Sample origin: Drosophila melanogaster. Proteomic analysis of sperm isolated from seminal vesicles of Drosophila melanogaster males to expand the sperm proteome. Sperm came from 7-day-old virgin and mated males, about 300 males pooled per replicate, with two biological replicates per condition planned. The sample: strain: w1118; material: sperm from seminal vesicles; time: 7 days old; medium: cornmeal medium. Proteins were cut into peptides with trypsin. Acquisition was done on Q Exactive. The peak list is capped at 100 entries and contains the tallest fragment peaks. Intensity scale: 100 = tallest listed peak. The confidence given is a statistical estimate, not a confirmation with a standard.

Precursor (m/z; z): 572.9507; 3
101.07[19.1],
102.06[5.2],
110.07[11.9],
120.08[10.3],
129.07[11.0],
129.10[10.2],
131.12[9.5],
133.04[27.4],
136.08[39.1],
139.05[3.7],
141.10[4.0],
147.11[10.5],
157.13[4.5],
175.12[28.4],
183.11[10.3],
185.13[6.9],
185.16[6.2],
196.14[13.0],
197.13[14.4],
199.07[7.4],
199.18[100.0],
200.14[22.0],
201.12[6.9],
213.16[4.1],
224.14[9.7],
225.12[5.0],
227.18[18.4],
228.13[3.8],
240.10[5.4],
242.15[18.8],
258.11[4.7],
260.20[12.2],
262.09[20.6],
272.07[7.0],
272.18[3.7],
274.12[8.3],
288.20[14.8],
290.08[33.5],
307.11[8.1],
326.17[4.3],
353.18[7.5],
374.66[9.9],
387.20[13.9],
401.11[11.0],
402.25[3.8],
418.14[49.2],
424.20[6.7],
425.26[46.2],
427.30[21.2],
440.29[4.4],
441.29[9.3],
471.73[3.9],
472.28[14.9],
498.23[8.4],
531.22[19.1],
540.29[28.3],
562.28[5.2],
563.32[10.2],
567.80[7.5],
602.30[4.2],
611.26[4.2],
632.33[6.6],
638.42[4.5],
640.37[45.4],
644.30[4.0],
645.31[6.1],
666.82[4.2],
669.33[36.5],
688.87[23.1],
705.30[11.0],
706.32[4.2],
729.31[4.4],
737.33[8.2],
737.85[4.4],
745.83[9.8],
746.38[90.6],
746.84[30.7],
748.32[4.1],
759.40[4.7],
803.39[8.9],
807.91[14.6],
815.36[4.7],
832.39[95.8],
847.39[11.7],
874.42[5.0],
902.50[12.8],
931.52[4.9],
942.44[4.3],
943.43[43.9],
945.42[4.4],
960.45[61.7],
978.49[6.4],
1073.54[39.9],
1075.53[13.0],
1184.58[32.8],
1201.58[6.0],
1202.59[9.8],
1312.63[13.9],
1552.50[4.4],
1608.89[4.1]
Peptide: LLC[Carbamidomethyl]EQLQYEDHLR (0.99)
Modified residues: carbamidomethylation on C3; Intensity explained: 58%; Cleavages seen: 11 of 12; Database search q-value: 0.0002; Organism: Drosophila melanogaster
What each peak is: 101.07 [immonium Q] | 102.06 [immonium E] | 110.07 [immonium H] | 133.04 [immonium C(cam)] | 136.08 [immonium Y] | 175.12 [y1] | 199.18 [a2] | 227.18 [b2] | 240.10 [internal EQ-H2O] | 242.15 [internal QL] | 258.11 [internal EQ] | 262.09 [internal C[Carbamidomethyl]E-CO] | 272.07 [internal C[Carbamidomethyl]E-H2O] | 274.12 [internal LC[Carbamidomethyl]] | 288.20 [y2] | 290.08 [internal C[Carbamidomethyl]E] | 387.20 [b3] | 418.14 [internal C[Carbamidomethyl]EQ] | 425.26 [y3] | 471.73 [y7-H2O++] | 498.23 [b4-H2O] | 531.22 [internal LC[Carbamidomethyl]EQ] | 540.29 [y4] | 644.30 [b5] | 669.33 [y5] | 706.32 [b11-H2O++] | 737.33 [y11-NH3++] | 745.83 [y11++] | 815.36 [y6-NH3] | 832.39 [y6] | 942.44 [y7-H2O] | 943.43 [y7-NH3] | 960.45 [y7] | 1073.54 [y8] | 1184.58 [y9-NH3] | 1201.58 [y9] | 1312.63 [y10-H2O]